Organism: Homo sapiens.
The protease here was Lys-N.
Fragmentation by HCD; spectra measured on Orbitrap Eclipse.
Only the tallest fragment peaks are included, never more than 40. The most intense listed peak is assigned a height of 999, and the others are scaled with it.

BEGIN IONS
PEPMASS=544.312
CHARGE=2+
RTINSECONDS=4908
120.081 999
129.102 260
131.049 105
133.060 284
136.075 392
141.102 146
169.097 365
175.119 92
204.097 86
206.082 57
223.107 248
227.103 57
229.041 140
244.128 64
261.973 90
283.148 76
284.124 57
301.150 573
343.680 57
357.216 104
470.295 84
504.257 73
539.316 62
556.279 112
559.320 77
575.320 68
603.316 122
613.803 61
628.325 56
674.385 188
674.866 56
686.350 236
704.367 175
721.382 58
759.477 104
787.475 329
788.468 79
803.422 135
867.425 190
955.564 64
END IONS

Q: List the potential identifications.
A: KDILFGIPAN
Estimated probability: 0.99

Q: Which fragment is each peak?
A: y1 133.060; y2 204.097; y3 301.150; b2 244.128; b3 357.216; b4 470.295; b6 674.385; b7 787.475; b9 955.564; y3-NH3 284.124; b2-NH3 227.103; a7 759.477; int(PA-CO) 141.102; int(PA) 169.097; imm(F) 120.081

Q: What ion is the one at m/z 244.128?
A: m/z: 244.128 | Ion: b2 | Description: the first 2 residues (KD), charge 1+